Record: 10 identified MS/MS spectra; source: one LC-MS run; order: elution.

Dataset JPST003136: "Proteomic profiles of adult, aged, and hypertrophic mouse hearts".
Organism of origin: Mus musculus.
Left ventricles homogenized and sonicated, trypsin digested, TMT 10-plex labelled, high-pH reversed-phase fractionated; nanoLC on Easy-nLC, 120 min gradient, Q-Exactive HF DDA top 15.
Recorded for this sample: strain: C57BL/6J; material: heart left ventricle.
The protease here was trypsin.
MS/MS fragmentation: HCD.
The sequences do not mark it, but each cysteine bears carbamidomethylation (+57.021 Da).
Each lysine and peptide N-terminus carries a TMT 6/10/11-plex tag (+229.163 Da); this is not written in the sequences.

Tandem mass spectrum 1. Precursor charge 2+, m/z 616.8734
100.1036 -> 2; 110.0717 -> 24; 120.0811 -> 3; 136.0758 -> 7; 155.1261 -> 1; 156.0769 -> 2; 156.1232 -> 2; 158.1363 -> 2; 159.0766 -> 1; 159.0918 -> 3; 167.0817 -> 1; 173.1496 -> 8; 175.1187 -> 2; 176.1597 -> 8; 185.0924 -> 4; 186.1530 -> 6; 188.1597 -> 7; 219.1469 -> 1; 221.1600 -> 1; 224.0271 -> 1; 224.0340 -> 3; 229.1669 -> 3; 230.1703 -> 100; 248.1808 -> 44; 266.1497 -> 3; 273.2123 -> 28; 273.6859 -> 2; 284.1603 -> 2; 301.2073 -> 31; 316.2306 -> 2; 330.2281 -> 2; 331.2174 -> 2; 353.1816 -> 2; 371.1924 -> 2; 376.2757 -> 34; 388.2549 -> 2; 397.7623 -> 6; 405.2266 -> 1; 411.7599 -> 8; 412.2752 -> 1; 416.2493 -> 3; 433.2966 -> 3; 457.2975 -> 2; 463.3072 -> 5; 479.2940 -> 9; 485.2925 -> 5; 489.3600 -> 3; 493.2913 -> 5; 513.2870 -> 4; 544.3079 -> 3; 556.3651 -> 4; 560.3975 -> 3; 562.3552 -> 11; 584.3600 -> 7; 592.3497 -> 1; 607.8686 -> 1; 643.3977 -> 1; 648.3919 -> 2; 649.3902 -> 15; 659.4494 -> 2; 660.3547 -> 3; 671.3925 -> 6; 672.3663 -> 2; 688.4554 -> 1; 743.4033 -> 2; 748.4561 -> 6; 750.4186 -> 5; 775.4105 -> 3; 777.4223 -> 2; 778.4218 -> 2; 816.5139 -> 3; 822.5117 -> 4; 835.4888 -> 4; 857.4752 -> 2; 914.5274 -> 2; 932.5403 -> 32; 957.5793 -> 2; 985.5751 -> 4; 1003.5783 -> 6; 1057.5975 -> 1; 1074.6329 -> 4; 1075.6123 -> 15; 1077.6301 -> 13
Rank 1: APSVSWK 0.99
Modifications: only the fixed ones
Precursor mass error: -0.7 ppm
Protein: Titin (Ttn, A2ASS6)
Ion assignments: 230.1703 [intact tag], 376.2757 [y1], 932.5403 [y6], 301.2073 [b1], 273.2123 [a1], 649.3902 [y3], 562.3552 [y2], 584.3600 [b4], 671.3925 [b5], 748.4561 [y4], 485.2925 [b3], 556.3651 [a4], 835.4888 [y5], 159.0918 [imm. W], 266.1497 [int. PSV-H2O], 914.5274 [y6-H2O], 284.1603 [int. PSV], 371.1924 [int. PSVS], 857.4752 [b6], 457.2975 [a3], 607.8686 [p-H2O++], 643.3977 [a5]

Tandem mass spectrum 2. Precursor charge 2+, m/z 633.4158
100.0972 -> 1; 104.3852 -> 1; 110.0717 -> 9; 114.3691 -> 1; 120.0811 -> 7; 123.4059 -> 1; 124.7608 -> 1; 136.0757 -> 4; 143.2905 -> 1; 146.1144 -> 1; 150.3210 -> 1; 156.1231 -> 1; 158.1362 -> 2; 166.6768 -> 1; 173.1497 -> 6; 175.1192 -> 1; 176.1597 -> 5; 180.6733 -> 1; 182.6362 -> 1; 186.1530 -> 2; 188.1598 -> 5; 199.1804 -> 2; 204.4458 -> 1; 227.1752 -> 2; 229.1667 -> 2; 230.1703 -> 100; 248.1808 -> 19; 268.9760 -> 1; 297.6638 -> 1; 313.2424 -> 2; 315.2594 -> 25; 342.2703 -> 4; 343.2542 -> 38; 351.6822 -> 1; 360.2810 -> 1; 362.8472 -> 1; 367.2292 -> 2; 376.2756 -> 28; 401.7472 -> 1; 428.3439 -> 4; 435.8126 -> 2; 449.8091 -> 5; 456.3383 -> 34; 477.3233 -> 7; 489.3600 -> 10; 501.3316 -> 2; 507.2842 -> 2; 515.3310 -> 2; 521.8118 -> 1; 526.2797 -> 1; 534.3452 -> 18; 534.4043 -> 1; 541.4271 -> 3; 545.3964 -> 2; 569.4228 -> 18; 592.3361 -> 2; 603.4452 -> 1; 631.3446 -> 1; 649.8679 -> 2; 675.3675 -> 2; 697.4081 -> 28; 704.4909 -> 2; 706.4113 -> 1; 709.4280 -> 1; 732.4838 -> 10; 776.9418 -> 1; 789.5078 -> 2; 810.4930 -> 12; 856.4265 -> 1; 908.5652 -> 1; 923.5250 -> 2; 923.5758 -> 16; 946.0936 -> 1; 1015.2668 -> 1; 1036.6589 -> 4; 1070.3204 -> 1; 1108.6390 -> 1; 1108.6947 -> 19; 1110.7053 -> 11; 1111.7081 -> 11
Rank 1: ILLYGTK 0.98
Modifications: only the fixed ones
Precursor mass error: +0.8 ppm
Ion assignments: 230.1703 [intact tag], 343.2542 [b1], 456.3383 [b2], 697.4081 [y4], 376.2756 [y1], 315.2594 [a1], 534.3452 [y3], 569.4228 [b3], 923.5758 [y6], 810.4930 [y5], 732.4838 [b4], 477.3233 [y2], 136.0757 [imm. Y], 428.3439 [a2], 541.4271 [a3], 789.5078 [b5], 704.4909 [a4], 227.1752 [int. LL], 199.1804 [int. LL-CO]

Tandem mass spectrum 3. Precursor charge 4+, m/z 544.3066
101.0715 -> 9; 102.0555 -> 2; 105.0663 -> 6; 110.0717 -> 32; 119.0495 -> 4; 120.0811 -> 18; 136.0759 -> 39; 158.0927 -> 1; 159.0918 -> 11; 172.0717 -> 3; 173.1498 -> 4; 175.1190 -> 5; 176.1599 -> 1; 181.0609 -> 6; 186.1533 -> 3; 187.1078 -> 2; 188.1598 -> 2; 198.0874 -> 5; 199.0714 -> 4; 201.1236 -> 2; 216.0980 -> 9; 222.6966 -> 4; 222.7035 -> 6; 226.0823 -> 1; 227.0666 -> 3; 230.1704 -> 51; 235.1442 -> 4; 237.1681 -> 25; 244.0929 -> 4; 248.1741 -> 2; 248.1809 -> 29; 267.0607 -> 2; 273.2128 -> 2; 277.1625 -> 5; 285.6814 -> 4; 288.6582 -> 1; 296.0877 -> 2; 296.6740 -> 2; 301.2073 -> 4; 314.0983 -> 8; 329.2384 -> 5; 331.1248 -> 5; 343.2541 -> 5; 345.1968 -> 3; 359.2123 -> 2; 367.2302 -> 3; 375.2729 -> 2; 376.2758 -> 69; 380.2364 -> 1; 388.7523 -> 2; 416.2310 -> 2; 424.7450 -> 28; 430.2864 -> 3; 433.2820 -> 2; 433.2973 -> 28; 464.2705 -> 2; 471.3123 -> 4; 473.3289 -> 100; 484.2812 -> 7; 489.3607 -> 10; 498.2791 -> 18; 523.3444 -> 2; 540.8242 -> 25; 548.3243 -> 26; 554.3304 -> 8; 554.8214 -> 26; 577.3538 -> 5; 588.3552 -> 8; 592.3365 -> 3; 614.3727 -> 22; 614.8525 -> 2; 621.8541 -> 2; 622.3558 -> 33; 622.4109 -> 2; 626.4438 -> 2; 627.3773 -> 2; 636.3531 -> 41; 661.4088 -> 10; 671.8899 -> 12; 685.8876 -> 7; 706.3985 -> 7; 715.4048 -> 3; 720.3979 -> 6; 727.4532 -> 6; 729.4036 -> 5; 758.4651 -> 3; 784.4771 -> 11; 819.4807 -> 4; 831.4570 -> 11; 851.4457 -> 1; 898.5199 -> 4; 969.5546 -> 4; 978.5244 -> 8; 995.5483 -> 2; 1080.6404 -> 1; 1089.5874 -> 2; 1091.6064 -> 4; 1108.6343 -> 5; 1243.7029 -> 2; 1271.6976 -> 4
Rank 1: AYLRDFIYVSQDPK with an M+1 precursor 0.95
Modifications: only the fixed ones
Protein: Trifunctional enzyme subunit beta, mitochondrial (Hadhb, Q99JY0)
Ion assignments: 473.3289 [y2], 376.2758 [y1], 230.1704 [intact tag], 636.3531 [b8++], 136.0759 [imm. Y], 424.7450 [b5++], 554.8214 [b7++], 237.1681 [y2++], 120.0811 [imm. F], 498.2791 [b6++], 831.4570 [b5-NH3], 216.0980 [int. SQ], 101.0715 [imm. Q], 588.3552 [y3], 978.5244 [b6-NH3], 685.8876 [b9++], 720.3979 [b10-H2O++], 331.1248 [int. SQD], 729.4036 [b10++], 1108.6343 [b7], 577.3538 [b3], 198.0874 [int. SQ-H2O], 1271.6976 [b8], 301.2073 [b1], 244.0929 [int. QD], 1091.6064 [b7-NH3], 367.2302 [b4++], 464.2705 [b2], 995.5483 [b6], 416.2310 [b5-NH3++], 187.1078 [int. VS], 273.2128 [a1], 1243.7029 [a8], 1080.6404 [a7]

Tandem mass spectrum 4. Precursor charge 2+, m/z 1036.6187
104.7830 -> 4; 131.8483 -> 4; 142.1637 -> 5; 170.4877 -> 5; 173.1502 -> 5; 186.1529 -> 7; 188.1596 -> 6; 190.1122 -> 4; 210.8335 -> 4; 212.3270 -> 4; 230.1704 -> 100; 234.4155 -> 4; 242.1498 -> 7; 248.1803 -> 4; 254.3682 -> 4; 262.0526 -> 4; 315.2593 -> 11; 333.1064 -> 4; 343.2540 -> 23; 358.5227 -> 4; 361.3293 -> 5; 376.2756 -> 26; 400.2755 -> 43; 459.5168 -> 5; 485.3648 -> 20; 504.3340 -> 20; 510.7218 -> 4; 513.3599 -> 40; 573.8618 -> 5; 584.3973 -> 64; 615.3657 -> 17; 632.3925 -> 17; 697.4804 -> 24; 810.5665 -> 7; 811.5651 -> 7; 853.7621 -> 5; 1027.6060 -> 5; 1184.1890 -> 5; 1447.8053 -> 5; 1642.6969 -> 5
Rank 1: LGIAILNGGNSTVQQK with an M+1 precursor 0.95
Modifications: only the fixed ones
Protein: Ryanodine receptor 2 (Ryr2, E9Q401)
Ion assignments: 230.1704 [intact tag], 584.3973 [b4], 400.2755 [b2], 513.3599 [b3], 376.2756 [y1], 697.4804 [b5], 343.2540 [b1], 504.3340 [y2], 485.3648 [a3], 615.3657 [y3-NH3], 632.3925 [y3], 315.2593 [a1], 242.1498 [int. GIA], 811.5651 [b6 isotope], 810.5665 [b6], 1027.6060 [p-NH3++]

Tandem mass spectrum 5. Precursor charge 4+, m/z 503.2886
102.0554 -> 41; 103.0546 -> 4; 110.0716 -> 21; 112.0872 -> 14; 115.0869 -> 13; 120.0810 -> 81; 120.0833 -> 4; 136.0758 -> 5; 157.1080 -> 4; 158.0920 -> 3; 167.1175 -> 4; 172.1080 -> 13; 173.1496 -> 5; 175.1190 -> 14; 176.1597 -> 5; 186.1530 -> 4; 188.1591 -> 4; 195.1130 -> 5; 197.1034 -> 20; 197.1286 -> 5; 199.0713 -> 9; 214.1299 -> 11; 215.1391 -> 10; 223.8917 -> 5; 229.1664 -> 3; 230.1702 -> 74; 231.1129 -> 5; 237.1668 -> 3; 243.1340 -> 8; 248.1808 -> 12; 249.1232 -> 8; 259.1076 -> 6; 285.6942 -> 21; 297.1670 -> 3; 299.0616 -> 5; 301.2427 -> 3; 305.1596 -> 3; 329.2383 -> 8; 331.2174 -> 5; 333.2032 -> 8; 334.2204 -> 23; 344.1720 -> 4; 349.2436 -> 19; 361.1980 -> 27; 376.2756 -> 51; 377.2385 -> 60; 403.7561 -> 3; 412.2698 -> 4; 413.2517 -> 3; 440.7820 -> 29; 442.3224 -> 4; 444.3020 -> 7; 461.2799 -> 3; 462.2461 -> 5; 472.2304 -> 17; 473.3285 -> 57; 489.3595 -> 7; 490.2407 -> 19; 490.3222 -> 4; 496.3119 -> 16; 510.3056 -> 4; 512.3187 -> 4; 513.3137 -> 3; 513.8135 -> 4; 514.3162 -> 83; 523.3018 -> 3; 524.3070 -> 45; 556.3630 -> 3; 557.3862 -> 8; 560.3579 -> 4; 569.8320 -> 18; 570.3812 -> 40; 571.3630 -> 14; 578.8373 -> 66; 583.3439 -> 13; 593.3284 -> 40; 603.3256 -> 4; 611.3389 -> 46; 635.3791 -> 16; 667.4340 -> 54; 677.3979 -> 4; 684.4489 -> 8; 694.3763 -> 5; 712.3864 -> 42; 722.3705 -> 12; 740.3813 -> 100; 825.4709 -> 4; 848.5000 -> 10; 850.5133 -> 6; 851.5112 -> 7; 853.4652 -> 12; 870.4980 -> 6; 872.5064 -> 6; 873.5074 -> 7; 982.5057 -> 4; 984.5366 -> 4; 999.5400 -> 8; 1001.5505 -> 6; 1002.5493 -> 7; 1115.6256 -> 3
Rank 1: FFSELEFGRPPPK with an M+1 precursor 0.99
Modifications: only the fixed ones
Ion assignments: 740.3813 [b4], 514.3162 [y7++], 120.0810 [imm. F], 230.1702 [intact tag], 578.8373 [y8++], 377.2385 [b1], 473.3285 [y2], 667.4340 [y4], 376.2756 [y1], 611.3389 [b3], 524.3070 [b2], 712.3864 [a4], 102.0554 [imm. E], 593.3284 [b3-H2O], 570.3812 [y3], 440.7820 [y6++], 361.1980 [int. FGR], 334.2204 [y4++], 285.6942 [y3++], 349.2436 [a1], 490.2407 [int. EFGR], 569.8320 [y8-H2O++], 635.3791 [y9++], 496.3119 [a2], 112.0872 [imm. R-NH3], 583.3439 [a3], 722.3705 [b4-H2O], 853.4652 [b5], 214.1299 [int. GR], 215.1391 [int. EL-CO], 243.1340 [int. EL], 195.1130 [int. PP], 982.5057 [b6], 825.4709 [a5], 412.2698 [y5++], 167.1175 [int. PP-CO], 403.7561 [y5-NH3++], 237.1668 [y2++]

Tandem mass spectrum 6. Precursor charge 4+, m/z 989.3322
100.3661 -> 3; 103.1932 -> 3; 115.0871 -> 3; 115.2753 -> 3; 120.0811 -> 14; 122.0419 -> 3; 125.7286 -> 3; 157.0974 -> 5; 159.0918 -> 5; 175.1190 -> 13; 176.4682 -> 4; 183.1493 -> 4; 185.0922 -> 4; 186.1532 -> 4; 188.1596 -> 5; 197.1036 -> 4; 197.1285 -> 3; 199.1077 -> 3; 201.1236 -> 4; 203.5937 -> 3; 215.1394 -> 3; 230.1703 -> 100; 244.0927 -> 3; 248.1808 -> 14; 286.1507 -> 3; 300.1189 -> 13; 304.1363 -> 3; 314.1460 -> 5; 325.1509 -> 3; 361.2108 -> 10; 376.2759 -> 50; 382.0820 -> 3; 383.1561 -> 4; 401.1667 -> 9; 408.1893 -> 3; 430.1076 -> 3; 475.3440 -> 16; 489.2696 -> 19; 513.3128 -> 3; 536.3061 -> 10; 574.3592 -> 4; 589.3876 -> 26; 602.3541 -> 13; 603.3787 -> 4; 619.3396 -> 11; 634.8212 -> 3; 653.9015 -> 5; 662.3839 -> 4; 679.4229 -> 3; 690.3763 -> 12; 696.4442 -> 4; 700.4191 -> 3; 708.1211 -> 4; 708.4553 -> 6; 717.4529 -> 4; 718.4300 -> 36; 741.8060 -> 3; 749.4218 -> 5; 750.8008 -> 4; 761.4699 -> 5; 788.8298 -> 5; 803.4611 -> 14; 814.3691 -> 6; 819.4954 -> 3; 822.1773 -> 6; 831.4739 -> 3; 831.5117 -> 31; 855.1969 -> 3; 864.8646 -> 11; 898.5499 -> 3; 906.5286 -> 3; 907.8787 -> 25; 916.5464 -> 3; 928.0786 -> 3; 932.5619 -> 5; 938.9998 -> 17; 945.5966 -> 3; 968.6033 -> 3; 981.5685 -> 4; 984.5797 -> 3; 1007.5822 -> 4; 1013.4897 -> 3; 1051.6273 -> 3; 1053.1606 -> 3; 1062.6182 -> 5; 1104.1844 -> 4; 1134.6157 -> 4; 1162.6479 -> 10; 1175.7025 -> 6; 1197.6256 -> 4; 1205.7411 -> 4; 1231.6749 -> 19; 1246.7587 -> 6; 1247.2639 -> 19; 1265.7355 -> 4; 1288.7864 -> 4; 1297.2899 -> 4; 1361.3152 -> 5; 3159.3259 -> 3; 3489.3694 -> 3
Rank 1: MQIFVKTLTGKTITLEVEPSDTIENVK with an M+3 precursor 0.99
Modifications: only the fixed ones
Ion assignments: 230.1703 [intact tag], 376.2759 [y1], 718.4300 [y4], 831.5117 [y5], 589.3876 [y3], 489.2696 [b2], 1247.2639 [b16++ isotope], 1231.6749 [y9], 475.3440 [y2], 120.0811 [imm. F], 300.1189 [int. PSD], 602.3541 [b3], 361.2108 [b1], 401.1667 [int. PSDT], 1246.7587 [b16++], 932.5619 [y6], 749.4218 [b4], 653.9015 [b7++], 603.3787 [b6++], 750.8008 [b14+++], 1134.6157 [y8], 574.3592 [a3], 1288.7864 [b7-H2O], 1205.7411 [b6], 679.4229 [b12+++], 700.4191 [y4-H2O]

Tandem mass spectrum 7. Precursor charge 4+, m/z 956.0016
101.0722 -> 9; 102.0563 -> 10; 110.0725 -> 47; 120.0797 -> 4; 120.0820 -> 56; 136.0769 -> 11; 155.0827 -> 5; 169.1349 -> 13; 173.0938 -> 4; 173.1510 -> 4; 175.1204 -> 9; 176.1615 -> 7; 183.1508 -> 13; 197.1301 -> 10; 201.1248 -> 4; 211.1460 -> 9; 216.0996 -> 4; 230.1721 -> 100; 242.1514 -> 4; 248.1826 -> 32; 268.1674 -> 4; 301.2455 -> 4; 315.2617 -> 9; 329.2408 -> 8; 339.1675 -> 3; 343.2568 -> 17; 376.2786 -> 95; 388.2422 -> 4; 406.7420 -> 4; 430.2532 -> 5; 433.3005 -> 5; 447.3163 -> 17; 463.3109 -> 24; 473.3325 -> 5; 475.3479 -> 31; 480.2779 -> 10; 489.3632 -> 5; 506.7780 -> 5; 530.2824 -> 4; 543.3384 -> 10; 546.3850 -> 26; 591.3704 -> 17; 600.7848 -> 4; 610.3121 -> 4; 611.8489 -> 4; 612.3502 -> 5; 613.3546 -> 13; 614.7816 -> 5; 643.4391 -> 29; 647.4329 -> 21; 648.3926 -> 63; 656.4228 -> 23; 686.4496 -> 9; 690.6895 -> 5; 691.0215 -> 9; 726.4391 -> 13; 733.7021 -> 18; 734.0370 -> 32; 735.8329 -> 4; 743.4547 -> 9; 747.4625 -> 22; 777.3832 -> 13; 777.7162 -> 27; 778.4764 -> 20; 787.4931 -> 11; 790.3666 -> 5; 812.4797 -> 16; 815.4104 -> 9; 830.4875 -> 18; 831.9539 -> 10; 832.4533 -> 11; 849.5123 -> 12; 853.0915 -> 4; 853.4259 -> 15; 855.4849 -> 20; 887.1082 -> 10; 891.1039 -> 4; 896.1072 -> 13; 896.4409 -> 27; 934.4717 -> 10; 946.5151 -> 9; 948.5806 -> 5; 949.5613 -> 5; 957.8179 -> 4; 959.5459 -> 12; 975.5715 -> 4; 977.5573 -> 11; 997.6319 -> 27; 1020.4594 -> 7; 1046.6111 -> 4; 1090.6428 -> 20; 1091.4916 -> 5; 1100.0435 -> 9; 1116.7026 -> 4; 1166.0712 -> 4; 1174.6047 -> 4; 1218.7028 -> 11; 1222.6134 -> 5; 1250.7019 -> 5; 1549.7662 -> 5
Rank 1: EALISSFLQGTSQAVSAQM[Oxidation]SESAGFADLVGQSK with an M+2 precursor 0.95
Modifications: oxidation on M19
Protein: Obscurin (Obscn, A2AAJ9)
Ion assignments: 230.1721 [intact tag], 376.2786 [y1], 648.3926 [y4], 463.3109 [y2], 656.4228 [b4], 747.4625 [y5], 1090.6428 [b8], 830.4875 [b6], 591.3704 [y3], 812.4797 [b6-H2O], 959.5459 [b7-H2O], 977.5573 [b7], 1218.7028 [b9], 543.3384 [b3], 102.0563 [imm. E], 101.0722 [imm. Q], 743.4547 [b5], 1250.7019 [y10], 430.2532 [b2], 949.5613 [a7], 120.0797 [imm. F], 216.0996 [int. SAG], 1046.6111 [y8], 975.5715 [y7]

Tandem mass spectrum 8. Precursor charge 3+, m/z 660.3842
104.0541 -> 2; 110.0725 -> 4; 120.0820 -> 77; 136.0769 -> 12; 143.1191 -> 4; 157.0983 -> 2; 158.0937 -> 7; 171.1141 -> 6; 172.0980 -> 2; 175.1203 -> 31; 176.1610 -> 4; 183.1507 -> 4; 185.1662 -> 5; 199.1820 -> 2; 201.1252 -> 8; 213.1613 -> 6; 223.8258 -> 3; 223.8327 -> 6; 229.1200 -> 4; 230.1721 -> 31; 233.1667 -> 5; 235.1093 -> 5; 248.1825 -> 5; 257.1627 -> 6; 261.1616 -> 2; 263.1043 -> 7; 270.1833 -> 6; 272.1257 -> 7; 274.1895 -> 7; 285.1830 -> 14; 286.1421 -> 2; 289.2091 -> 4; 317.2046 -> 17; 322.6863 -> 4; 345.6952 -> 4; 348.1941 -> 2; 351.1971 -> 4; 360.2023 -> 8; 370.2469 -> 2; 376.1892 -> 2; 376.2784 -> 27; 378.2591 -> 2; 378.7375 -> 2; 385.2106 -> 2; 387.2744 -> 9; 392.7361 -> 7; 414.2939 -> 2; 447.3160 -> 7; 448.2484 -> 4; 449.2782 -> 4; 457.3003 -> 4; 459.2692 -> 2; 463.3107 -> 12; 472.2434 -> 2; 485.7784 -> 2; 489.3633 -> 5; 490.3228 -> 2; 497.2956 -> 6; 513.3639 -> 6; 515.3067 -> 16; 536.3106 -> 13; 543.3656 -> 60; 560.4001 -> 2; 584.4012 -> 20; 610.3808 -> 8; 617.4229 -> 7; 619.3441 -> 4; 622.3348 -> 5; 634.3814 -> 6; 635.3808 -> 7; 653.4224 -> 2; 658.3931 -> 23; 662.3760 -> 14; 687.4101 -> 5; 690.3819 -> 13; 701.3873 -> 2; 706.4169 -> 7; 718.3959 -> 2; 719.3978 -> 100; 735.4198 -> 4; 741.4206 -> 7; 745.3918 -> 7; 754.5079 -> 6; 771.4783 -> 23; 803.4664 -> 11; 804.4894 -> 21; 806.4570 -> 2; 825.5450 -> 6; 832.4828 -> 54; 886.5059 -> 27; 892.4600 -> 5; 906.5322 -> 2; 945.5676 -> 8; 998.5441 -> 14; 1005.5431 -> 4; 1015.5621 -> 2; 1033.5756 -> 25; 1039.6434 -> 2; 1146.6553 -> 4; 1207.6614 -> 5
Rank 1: SPTFGLLFDIDGVLVR with an M+1 precursor 0.99
Modifications: only the fixed ones
Protein: Haloacid dehalogenase-like hydrolase domain-containing 5 (Hdhd5, Q91WM2)
Ion assignments: 719.3978 [b5], 120.0820 [imm. F], 543.3656 [y5], 832.4828 [b6], 175.1203 [y1], 230.1721 [intact tag], 886.5059 [y8], 1033.5756 [y9], 771.4783 [y7], 658.3931 [y6], 804.4894 [a6], 317.2046 [b1], 515.3067 [b3], 662.3760 [b4], 387.2744 [y3], 201.1252 [int. DI-CO], 945.5676 [b7], 272.1257 [int. DGV], 274.1895 [y2], 635.3808 [a4 isotope], 158.0937 [y1-NH3], 263.1043 [int. FD], 171.1141 [int. GL], 270.1833 [int. GVL], 213.1613 [int. VL], 497.2956 [b3-H2O], 634.3814 [a4], 257.1627 [y2-NH3], 233.1667 [int. LF-CO], 1207.6614 [b9], 185.1662 [int. VL-CO], 235.1093 [int. FD-CO], 143.1191 [int. GL-CO], 289.2091 [a1], 229.1200 [int. DI], 1146.6553 [y10], 376.1892 [int. LFD], 261.1616 [int. LF], 701.3873 [b5-H2O], 370.2469 [y3-NH3], 157.0983 [int. GV], 286.1421 [int. IDG], 385.2106 [int. IDGV], 1015.5621 [y9-H2O]

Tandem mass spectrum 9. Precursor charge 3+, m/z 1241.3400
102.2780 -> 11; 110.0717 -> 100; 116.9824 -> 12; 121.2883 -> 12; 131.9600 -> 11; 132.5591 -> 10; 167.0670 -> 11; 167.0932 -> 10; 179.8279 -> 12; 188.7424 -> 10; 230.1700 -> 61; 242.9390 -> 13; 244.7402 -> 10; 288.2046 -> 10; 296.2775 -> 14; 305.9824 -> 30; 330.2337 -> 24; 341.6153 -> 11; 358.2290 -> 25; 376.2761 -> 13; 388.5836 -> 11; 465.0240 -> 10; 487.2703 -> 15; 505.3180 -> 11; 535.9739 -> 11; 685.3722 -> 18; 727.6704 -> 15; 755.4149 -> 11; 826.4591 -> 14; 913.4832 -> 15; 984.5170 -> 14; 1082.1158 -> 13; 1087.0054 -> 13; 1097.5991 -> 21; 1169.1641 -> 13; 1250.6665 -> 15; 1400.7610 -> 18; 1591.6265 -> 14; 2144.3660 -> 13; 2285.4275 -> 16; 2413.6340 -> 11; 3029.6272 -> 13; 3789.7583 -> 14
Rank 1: QPTELDALVFGHLYTILTTQLTSDELSEK with an M+1 precursor 0.90
Modifications: only the fixed ones
Protein: Metaxin-2 (Mtx2, O88441)
Ion assignments: 110.0717 [imm. H], 230.1700 [intact tag], 358.2290 [b1], 330.2337 [a1], 1097.5991 [b8], 1400.7610 [b11], 685.3722 [b4], 1250.6665 [y9], 913.4832 [b6], 984.5170 [b7], 376.2761 [y1], 505.3180 [y2]

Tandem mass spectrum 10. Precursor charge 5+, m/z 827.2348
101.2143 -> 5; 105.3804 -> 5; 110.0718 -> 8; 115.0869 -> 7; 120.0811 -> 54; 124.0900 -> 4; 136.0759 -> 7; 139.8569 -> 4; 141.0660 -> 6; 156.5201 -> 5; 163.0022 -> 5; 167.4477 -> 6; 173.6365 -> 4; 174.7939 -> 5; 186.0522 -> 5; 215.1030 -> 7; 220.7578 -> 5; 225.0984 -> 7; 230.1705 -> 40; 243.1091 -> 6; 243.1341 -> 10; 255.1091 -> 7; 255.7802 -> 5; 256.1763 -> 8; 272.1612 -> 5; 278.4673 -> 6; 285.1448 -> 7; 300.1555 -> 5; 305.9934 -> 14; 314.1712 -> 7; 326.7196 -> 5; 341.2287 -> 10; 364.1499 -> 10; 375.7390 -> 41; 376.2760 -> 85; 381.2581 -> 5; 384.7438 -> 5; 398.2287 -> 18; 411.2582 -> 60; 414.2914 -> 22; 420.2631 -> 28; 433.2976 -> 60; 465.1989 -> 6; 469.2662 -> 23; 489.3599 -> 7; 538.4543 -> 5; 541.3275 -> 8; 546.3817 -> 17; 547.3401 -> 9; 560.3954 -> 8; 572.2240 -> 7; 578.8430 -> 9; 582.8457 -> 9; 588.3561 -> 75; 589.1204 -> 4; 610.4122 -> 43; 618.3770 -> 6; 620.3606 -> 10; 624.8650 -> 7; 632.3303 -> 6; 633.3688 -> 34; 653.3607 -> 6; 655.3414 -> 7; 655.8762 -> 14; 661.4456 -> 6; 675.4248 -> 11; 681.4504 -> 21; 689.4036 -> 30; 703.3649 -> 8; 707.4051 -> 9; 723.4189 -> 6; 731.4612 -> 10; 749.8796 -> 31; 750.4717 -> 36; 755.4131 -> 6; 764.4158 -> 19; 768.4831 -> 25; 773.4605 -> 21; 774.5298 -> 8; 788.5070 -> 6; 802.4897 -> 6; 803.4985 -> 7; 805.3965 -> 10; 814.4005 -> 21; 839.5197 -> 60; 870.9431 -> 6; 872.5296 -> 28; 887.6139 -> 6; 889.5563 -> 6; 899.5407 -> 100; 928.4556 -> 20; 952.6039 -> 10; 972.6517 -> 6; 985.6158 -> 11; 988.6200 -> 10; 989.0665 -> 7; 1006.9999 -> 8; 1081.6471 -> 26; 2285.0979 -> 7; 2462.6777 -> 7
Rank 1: IAPVASALETTFDVVAAFSGVDLEGGTCSHPLTPDK with an M+1 precursor 0.90
Modifications: only the fixed ones
Protein: Isoleucine--tRNA ligase, mitochondrial (Iars2, Q8BIJ6)
Ion assignments: 899.5407 [y6], 376.2760 [y1], 588.3561 [y3], 839.5197 [b7], 120.0811 [imm. F], 610.4122 [b4], 230.1705 [intact tag], 750.4717 [b6-H2O], 749.8796 [y12++], 689.4036 [y4], 1081.6471 [b9], 768.4831 [b6], 414.2914 [b2], 814.4005 [y13++], 681.4504 [b5], 928.4556 [y15++], 243.1341 [int. LE], 952.6039 [b8], 805.3965 [y13-H2O++], 364.1499 [int. TFD], 110.0718 [imm. H], 215.1030 [int. DV], 314.1712 [int. ALE], 803.4985 [y5 isotope], 225.0984 [int. SH], 802.4897 [y5], 870.9431 [y14++], 465.1989 [int. TTFD], 272.1612 [int. SAL], 300.1555 [int. LEG]